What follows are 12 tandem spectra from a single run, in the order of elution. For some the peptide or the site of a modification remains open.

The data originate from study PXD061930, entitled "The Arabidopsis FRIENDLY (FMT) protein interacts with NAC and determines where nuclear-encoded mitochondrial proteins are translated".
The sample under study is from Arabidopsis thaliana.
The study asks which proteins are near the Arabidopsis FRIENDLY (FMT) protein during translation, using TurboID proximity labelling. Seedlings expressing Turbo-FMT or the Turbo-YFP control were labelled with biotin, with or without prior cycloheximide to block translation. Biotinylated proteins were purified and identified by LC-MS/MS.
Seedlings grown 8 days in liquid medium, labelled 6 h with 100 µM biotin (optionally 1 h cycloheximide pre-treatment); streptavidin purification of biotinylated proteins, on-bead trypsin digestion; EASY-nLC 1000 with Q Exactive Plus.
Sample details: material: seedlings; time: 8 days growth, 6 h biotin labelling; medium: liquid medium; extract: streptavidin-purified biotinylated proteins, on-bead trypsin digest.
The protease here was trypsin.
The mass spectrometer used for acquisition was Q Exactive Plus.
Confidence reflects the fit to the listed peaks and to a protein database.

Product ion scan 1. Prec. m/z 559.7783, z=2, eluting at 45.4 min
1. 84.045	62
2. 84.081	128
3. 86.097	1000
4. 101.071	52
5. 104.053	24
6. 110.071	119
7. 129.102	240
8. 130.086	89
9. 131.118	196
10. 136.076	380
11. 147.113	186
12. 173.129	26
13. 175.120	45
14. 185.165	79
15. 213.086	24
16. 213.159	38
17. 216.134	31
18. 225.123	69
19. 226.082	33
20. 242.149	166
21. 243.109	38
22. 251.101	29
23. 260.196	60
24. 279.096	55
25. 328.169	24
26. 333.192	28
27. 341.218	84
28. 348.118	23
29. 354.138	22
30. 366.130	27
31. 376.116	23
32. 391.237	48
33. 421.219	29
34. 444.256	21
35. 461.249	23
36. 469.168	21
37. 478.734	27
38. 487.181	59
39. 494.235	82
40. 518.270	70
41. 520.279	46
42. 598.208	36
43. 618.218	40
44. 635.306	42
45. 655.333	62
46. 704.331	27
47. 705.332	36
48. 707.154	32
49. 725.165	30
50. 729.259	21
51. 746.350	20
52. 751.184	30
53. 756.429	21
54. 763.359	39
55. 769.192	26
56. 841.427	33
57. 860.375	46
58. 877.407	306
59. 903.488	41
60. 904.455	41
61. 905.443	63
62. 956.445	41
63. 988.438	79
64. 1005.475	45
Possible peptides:
#1 IQNQDEMIK (fair)
#2 IQNQDEMLK (speculative)
The sequence fits with Ile and with Leu.
Assignments under the best match: 147.11 (y1), 260.20 (y2), 391.24 (y3), 520.28 (y4), 635.31 (y5), 763.36 (y6), 877.41 (y7), 242.15 (b2), 129.10 (y1-H2O), 130.09 (y1-NH3), 860.38 (y7-NH3), 988.44 (y8-NH3), 494.24 (y8-H2O++), 225.12 (b2-NH3), 243.11 (int(QN)), 376.12 (int(DEM)), 487.18 (int(NQDE)), 84.05 (immonium E-H2O), 84.08 (immonium K-NH3), 86.10 (immonium L/I), 101.07 (immonium Q), 104.05 (immonium M)

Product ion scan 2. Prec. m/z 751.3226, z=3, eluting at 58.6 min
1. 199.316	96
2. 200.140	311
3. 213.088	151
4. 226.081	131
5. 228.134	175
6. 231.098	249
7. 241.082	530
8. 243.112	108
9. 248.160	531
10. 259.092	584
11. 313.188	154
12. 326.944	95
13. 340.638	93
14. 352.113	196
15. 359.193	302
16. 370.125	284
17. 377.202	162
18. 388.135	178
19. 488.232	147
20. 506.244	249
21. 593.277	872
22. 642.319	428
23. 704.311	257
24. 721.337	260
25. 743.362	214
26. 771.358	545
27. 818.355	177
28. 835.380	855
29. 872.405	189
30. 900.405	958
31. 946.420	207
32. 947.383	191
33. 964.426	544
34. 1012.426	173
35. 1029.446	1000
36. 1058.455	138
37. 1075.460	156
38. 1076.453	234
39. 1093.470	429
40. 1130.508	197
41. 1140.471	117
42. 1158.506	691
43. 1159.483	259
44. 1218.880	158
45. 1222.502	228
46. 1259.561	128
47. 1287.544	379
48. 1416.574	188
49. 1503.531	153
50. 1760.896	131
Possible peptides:
#1 NLREEEEEEEENQSEETK selected as M+1 (firm)
Assignments: 248.16 (y2), 377.20 (y3), 506.24 (y4), 593.28 (y5), 721.34 (y6), 835.38 (y7), 964.43 (y8), 1093.47 (y9), 1222.50 (y10), 1012.43 (y16++), 228.13 (b2), 642.32 (b5), 771.36 (b6), 900.41 (b7), 1029.45 (b8), 1158.51 (b9), 1287.54 (b10), 1416.57 (b11), 359.19 (y3-H2O), 488.23 (y4-H2O), 704.31 (y6-NH3), 818.36 (y7-NH3), 946.42 (y8-H2O), 947.38 (y8-NH3), 1075.46 (y9-H2O), 1076.45 (y9-NH3), 1140.47 (b9-H2O), 200.14 (a2), 872.41 (a7), 213.09 (int(ET-H2O)), 231.10 (int(ET)), 241.08 (int(EE-H2O)), 259.09 (int(EE)), 370.13 (int(EEE-H2O)), 388.14 (int(EEE))

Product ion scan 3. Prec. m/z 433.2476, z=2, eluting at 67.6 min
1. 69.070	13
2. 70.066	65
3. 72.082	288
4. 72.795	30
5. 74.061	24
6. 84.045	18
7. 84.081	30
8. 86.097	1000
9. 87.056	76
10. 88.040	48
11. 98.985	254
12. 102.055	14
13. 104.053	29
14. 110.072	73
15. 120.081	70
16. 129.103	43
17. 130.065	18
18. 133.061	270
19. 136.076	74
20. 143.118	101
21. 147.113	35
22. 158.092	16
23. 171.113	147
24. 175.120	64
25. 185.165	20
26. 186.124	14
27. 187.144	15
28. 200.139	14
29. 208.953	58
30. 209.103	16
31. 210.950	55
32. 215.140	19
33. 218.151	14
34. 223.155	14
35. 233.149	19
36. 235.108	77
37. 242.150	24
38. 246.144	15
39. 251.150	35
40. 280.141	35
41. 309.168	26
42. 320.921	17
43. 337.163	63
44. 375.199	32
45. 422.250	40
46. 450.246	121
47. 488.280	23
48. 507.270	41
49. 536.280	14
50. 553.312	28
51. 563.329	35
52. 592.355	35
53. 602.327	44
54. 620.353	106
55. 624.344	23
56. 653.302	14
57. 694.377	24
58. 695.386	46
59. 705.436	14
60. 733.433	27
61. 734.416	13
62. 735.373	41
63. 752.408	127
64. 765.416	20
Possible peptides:
#1 LGAAHLGLN (firm)
Assignments: 133.06 (y1), 246.14 (y2), 553.31 (y5), 624.34 (y6), 695.39 (y7), 752.41 (y8), 171.11 (b2), 242.15 (b3), 450.25 (b5), 563.33 (b6), 620.35 (b7), 733.43 (b8), 536.28 (y5-NH3), 735.37 (y8-NH3), 143.12 (a2), 422.25 (a5), 592.36 (a7), 705.44 (a8), 209.10 (int(AH)), 223.16 (int(HL-CO)), 251.15 (int(HL)), 280.14 (int(AAH)), 337.16 (int(GAAH)), 86.10 (immonium L/I), 87.06 (immonium N), 110.07 (immonium H)

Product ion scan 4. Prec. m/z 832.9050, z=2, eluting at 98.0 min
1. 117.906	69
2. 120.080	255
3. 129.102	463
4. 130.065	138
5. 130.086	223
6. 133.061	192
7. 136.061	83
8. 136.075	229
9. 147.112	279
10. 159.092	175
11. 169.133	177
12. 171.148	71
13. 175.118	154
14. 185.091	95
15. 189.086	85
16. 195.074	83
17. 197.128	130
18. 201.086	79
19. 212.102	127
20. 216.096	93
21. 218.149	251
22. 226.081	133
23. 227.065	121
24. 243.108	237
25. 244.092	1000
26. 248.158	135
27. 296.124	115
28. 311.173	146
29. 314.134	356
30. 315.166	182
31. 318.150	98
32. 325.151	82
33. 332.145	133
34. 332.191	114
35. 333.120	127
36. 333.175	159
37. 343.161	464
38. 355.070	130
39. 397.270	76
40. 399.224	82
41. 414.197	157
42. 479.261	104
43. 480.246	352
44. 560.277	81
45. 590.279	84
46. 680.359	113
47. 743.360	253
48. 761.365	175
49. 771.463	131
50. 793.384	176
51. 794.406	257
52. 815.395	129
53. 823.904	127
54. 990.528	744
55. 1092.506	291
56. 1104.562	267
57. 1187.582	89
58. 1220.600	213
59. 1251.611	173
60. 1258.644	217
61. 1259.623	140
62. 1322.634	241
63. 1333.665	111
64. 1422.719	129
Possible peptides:
#1 N[Deamidated]QVAM[Oxidation]NPVNTVFDAK (good)
Assignments: 147.11 (y1), 218.15 (y2), 333.18 (y3), 480.25 (y4), 680.36 (y6), 794.41 (y7), 990.53 (y9), 1104.56 (y10), 1251.61 (y11), 1322.63 (y12), 244.09 (b2), 343.16 (b3), 414.20 (b4), 129.10 (y1-H2O), 130.09 (y1-NH3), 1258.64 (y12-CH4SO), 226.08 (b2-H2O), 227.07 (b2-NH3), 325.15 (b3-H2O), 216.10 (a2), 315.17 (a3), 823.90 (prec-H2O++), 169.13 (int(PV-CO)), 197.13 (int(PV)), 212.10 (int(NP)), 311.17 (int(NPV)), 318.15 (int(VAM[Oxidation])), 333.12 (int(AM[Oxidation]N)), 120.08 (immonium F)

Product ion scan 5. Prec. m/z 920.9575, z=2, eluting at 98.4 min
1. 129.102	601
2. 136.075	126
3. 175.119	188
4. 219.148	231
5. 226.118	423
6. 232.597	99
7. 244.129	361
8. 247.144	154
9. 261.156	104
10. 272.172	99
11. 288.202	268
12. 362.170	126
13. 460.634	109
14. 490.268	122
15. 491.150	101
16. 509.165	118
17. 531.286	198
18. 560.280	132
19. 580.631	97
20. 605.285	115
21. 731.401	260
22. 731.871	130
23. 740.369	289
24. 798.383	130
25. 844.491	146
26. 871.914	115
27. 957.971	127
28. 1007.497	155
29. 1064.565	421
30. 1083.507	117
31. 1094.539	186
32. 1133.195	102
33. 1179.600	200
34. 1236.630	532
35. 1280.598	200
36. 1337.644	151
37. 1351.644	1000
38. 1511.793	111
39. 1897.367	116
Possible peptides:
#1 VFDKN[Deamidated]GDGYITVNELR (firm)
Assignments: 175.12 (y1), 288.20 (y2), 531.29 (y4), 731.40 (y6), 844.49 (y7), 1064.57 (y9), 1179.60 (y10), 1236.63 (y11), 1351.64 (y12), 740.37 (y13++), 247.14 (b2), 362.17 (b3), 490.27 (b4), 605.29 (b5), 731.87 (y13-NH3++), 219.15 (a2), 244.13 (int(DK)), 136.08 (immonium Y)

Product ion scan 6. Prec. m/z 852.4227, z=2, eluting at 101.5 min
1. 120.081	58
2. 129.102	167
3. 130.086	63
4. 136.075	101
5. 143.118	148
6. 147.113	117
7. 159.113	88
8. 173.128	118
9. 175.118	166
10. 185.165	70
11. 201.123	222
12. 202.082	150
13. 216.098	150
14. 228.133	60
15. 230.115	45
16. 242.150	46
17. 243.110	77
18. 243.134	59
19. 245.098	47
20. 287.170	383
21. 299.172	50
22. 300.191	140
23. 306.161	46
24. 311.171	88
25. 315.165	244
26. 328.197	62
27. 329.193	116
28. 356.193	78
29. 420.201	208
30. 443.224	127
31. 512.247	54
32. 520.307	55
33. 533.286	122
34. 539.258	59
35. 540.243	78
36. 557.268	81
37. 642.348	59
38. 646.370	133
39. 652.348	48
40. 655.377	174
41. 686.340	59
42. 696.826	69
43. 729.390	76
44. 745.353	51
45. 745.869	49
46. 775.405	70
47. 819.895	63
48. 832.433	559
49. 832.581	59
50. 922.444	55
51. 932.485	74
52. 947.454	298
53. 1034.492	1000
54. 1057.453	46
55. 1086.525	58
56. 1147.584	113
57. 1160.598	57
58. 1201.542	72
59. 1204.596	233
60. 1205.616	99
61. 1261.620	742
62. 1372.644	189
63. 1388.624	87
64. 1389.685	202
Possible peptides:
#1 SGGIQGGISN[Deamidated]GEIINMR (firm)
Assignments: 175.12 (y1), 306.16 (y2), 420.20 (y3), 533.29 (y4), 646.37 (y5), 775.41 (y6), 832.43 (y7), 947.45 (y8), 1034.49 (y9), 1147.58 (y10), 1204.60 (y11), 1261.62 (y12), 1389.69 (y13), 202.08 (b3), 315.17 (b4), 443.22 (b5), 557.27 (b7), 1372.64 (y13-NH3), 686.34 (y13-H2O++), 539.26 (b7-H2O), 540.24 (b7-NH3), 652.35 (b8-H2O), 287.17 (a4), 173.13 (int(IS-CO)), 201.12 (int(IS)), 228.13 (int(IN)), 242.15 (int(IQ)), 243.11 (int(QGG)), 243.13 (int(EI)), 299.17 (int(GIQ)), 356.19 (int(GGIQ))

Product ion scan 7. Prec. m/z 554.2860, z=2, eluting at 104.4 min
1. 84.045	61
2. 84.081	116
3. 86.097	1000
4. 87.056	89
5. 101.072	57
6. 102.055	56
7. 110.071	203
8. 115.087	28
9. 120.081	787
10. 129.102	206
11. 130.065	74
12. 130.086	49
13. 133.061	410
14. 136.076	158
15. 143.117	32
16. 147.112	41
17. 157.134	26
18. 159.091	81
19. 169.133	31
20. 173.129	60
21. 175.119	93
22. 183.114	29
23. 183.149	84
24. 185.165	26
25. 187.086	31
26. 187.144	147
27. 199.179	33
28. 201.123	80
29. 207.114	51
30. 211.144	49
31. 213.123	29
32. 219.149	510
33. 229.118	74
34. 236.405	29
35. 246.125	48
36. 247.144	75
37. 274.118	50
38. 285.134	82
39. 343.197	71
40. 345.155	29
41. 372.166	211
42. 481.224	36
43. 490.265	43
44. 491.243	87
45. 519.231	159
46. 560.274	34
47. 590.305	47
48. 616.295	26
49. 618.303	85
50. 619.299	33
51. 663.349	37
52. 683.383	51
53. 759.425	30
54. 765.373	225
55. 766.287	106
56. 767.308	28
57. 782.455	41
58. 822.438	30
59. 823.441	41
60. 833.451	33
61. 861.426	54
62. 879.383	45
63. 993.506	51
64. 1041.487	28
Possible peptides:
#1 FVYAHFPIN (good)
Assignments: 133.06 (y1), 343.20 (y3), 490.27 (y4), 861.43 (y7), 247.14 (b2), 618.30 (b5), 765.37 (b6), 229.12 (y2-NH3), 219.15 (a2), 590.31 (a5), 183.15 (int(PI-CO)), 211.14 (int(PI)), 285.13 (int(HF)), 372.17 (int(YAH)), 519.23 (int(YAHF)), 86.10 (immonium L/I), 87.06 (immonium N), 110.07 (immonium H), 120.08 (immonium F), 136.08 (immonium Y)

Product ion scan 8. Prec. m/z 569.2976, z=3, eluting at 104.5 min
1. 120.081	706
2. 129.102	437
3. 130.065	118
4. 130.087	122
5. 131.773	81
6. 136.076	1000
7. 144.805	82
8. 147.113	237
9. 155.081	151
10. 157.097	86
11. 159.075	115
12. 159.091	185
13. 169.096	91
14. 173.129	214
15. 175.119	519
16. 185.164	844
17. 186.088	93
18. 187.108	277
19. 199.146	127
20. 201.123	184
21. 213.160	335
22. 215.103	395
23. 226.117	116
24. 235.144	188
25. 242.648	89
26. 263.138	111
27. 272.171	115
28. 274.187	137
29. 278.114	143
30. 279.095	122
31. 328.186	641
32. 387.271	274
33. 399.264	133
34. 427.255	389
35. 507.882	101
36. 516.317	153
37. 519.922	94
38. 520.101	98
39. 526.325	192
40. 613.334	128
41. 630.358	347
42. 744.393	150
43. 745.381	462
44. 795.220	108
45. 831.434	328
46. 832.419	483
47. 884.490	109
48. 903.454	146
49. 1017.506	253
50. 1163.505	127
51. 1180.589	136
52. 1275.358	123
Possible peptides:
#1 VLDVVYNASN[Deamidated]NELVR (good)
Assignments: 175.12 (y1), 274.19 (y2), 387.27 (y3), 516.32 (y4), 630.36 (y5), 745.38 (y6), 832.42 (y7), 903.45 (y8), 1017.51 (y9), 213.16 (b2), 328.19 (b3), 427.26 (b4), 526.33 (b5), 613.33 (y5-NH3), 185.16 (a2), 159.08 (int(AS)), 186.09 (int(NA)), 187.11 (int(DV-CO)), 199.15 (int(VV)), 215.10 (int(DV)), 235.14 (int(VY-CO)), 263.14 (int(VY)), 278.11 (int(YN)), 136.08 (immonium Y)

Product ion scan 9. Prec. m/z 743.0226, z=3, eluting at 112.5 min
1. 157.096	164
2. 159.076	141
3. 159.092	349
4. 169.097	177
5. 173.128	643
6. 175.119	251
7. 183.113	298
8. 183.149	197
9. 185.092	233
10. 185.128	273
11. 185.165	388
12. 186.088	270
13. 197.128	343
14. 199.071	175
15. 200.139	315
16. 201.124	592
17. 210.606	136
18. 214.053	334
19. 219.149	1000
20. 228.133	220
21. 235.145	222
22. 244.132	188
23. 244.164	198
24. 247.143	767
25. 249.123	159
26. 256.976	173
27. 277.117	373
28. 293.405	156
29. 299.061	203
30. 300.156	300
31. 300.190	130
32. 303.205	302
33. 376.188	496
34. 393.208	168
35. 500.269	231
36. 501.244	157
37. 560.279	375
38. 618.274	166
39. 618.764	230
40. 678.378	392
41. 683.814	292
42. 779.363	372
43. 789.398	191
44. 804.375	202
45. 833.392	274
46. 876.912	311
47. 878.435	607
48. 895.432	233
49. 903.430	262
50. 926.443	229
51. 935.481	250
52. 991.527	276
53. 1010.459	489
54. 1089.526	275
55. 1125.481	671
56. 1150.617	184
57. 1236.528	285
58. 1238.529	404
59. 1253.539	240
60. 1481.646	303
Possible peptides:
#1 VFEVSLADLQN[Deamidated]DEDNAYRK (firm)
Assignments: 895.43 (y7), 1010.46 (y8), 1125.48 (y9), 1253.54 (y10), 683.81 (y11++), 1481.65 (y12), 833.39 (y14++), 876.91 (y15++), 926.44 (y16++), 247.14 (b2), 376.19 (b3), 1236.53 (y10-NH3), 618.27 (y10-H2O++), 618.76 (y10-NH3++), 219.15 (a2), 300.16 (int(LAD))

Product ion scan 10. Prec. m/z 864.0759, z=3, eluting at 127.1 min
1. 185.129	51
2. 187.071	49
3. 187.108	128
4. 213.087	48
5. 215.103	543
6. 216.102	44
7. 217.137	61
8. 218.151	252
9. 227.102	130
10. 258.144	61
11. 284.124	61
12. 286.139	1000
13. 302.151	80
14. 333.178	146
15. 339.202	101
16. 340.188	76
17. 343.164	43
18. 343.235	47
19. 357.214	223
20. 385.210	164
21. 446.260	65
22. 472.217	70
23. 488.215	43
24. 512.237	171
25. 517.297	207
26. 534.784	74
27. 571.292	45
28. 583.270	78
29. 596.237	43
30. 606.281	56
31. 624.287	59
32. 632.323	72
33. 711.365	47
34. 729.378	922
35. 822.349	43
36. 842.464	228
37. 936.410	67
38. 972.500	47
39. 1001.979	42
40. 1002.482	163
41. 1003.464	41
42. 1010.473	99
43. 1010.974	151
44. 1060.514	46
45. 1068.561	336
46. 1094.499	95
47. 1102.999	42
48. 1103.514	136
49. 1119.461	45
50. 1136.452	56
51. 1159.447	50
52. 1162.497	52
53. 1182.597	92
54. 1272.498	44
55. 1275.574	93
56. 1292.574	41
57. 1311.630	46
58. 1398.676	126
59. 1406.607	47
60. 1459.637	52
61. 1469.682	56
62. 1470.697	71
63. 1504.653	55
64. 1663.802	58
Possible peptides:
#1 VDAVWPGW[Oxidation]GHASENPELPDALDAK (tentative)
#2 VDAVWP[Oxidation]GWGHASENPELPDALDAK (speculative)
#3 VDAVW[Oxidation]PGWGHASENPELPDALDAK (speculative)
These differ only in where the modification sits.
Assignments under the best match: 218.15 (y2), 333.18 (y3), 446.26 (y4), 517.30 (y5), 632.32 (y6), 729.38 (y7), 842.46 (y8), 1068.56 (y10), 534.78 (y10++), 1182.60 (y11), 1311.63 (y12), 1398.68 (y13), 1663.80 (y16), 1010.47 (y19++), 1103.51 (y20++), 215.10 (b2), 286.14 (b3), 385.21 (b4), 571.29 (b5), 711.37 (y7-H2O), 1094.50 (y20-H2O++), 1504.65 (b14-H2O), 187.11 (a2), 258.14 (a3), 357.21 (a4), 185.13 (int(AL)), 187.07 (int(DA)), 213.09 (int(PD)), 227.10 (int(PE)), 284.12 (int(PDA)), 340.19 (int(PEL)), 472.22 (int(DAVW)), 512.24 (int(PDALD)), 583.27 (int(PDALDA)), 1010.97 (y19++ M+1)

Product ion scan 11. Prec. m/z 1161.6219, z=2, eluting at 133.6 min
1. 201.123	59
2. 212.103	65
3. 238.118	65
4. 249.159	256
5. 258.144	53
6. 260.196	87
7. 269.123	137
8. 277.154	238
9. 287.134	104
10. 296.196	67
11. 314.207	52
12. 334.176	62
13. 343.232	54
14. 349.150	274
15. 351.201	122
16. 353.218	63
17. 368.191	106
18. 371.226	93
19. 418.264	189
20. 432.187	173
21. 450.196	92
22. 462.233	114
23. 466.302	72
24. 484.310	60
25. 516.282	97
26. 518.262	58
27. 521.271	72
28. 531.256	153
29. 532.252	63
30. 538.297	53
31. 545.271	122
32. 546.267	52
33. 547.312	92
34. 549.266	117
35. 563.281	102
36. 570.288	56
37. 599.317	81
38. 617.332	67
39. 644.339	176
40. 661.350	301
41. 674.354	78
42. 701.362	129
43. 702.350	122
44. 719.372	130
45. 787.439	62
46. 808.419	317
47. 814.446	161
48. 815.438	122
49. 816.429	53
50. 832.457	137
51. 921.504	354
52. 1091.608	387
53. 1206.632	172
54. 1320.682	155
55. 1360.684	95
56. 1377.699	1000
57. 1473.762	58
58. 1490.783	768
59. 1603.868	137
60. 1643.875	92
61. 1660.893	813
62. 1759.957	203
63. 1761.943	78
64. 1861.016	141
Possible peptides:
#1 IYGQTVGIIGNN[Deamidated]GILFNESALK (firm)
Assignments: 260.20 (y2), 418.26 (y4), 547.31 (y5), 661.35 (y6), 808.42 (y7), 921.50 (y8), 1091.61 (y10), 1206.63 (y11), 1320.68 (y12), 1377.70 (y13), 1490.78 (y14), 1603.87 (y15), 1660.89 (y16), 1759.96 (y17), 1861.02 (y18), 277.15 (b2), 334.18 (b3), 462.23 (b4), 563.28 (b5), 719.37 (b7), 832.46 (b8), 314.21 (y3-NH3), 1360.68 (y13-NH3), 1473.76 (y14-NH3), 545.27 (b5-H2O), 644.34 (b6-H2O), 701.36 (b7-H2O), 702.35 (b7-NH3), 814.45 (b8-H2O), 1643.88 (b16-H2O), 249.16 (a2), 201.12 (int(TV)), 258.14 (int(TVG)), 269.12 (int(GQT-H2O)), 287.13 (int(GQT)), 349.15 (int(YGQ)), 371.23 (int(TVGI)), 450.20 (int(YGQT))

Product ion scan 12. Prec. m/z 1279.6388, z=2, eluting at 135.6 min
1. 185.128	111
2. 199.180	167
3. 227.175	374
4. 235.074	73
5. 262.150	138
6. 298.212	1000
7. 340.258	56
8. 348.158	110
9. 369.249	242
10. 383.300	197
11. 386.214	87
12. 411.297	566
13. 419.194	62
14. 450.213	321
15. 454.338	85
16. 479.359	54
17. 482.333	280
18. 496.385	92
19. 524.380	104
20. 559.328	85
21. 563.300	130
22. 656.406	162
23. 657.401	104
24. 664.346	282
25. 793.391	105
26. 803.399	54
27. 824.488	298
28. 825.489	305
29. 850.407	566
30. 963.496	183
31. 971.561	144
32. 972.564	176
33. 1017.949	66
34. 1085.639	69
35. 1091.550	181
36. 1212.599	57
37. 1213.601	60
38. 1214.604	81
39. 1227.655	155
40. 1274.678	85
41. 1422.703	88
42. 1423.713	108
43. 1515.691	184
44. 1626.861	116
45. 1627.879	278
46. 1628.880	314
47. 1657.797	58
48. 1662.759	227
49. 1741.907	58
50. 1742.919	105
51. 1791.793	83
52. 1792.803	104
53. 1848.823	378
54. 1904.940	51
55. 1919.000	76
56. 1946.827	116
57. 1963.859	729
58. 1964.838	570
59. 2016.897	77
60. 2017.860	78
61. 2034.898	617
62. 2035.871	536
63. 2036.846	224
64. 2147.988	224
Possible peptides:
#1 M[Oxidation]SIASFYNPGSDSVIFPAPELIGK selected as M+2 (speculative)
#2 M[Oxidation]SIASFYN[Deamidated]PGSDSVIFPAPELIGK selected as M+1 (speculative)
A deamidated peptide is hard to tell from a heavier isotope of the unmodified one.
Assignments under the best match: 656.41 (y6), 824.49 (y8), 971.56 (y9), 1626.86 (y16), 235.07 (b2), 348.16 (b3), 419.19 (b4), 825.49 (y8 M+1), 972.56 (y9 M+1)